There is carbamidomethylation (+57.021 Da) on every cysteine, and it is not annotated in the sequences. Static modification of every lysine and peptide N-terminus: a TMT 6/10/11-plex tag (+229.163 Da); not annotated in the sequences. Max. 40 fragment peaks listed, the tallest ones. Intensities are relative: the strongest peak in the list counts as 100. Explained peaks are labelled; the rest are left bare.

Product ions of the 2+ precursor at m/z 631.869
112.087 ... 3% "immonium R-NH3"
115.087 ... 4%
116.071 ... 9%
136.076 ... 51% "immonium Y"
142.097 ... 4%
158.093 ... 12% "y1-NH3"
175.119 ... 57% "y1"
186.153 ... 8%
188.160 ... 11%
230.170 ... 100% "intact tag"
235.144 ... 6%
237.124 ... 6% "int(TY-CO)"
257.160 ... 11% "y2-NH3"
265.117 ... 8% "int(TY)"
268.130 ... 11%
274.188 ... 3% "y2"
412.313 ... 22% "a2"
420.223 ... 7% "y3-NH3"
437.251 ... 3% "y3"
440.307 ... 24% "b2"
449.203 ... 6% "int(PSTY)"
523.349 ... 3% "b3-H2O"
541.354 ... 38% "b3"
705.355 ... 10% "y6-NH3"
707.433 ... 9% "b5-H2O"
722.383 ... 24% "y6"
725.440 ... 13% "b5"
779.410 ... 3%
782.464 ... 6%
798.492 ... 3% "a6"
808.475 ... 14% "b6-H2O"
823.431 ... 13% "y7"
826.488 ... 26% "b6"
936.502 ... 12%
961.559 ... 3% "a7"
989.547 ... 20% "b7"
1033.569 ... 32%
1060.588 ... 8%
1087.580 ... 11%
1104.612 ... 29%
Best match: PITPSTYVR (secure)
Elemental formula: C55[13C]4H96N13[15N]O16; Monoisotopic mass: 1261.7233 Da; Matched intensity: 76%; Backbone bonds with an ion: 6 of 8; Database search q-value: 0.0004; Source protein: Interleukin-1 receptor-associated kinase 4 (IRAK4, Q9NWZ3); Organism: Homo sapiens; Precursor neutral mass: 1261.723 Da; Residues whose order the peaks leave open: P1-I2, P4-S5

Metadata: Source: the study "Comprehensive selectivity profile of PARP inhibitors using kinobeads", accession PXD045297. Species of origin: Homo sapiens. Protein digestion was performed with trypsin.